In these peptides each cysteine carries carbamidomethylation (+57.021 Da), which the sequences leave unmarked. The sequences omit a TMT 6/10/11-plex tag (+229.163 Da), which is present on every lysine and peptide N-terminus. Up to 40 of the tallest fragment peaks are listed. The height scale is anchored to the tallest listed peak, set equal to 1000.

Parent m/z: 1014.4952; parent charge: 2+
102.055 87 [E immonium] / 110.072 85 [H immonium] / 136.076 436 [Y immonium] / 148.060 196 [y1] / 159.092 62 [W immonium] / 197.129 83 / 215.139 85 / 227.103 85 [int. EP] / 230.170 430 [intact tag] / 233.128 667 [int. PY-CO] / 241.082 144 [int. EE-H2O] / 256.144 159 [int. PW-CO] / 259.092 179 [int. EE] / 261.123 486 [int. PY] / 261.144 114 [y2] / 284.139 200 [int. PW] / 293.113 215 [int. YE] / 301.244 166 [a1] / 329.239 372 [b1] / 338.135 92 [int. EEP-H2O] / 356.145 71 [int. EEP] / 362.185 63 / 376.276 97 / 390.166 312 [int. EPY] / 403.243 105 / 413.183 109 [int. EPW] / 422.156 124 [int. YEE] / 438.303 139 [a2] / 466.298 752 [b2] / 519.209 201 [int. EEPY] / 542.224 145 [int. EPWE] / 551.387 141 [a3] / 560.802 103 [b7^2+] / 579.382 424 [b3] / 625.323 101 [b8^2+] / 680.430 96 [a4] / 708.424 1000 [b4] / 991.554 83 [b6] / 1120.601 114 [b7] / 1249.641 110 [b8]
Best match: VHIEPWEEPYEELE
Reliability: confident
Other candidates: n/a
Molecular formula: C91[13C]4H135N18[15N]O30 | Calculated monoisotopic mass: 2026.9727 Da | Precursor error: +1.6 ppm | Share of listed intensity explained: 95% | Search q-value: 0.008 | Species: Mus musculus | Neutral mass: 2026.976 Da | Specificity: one end was not made by the enzyme | Residues the ladder does not order: P5-W6, P9-E12

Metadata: This sample is of Mus musculus origin. Peptides were generated by digestion with trypsin. Note that the data were acquired on Q Exactive with HCD fragmentation.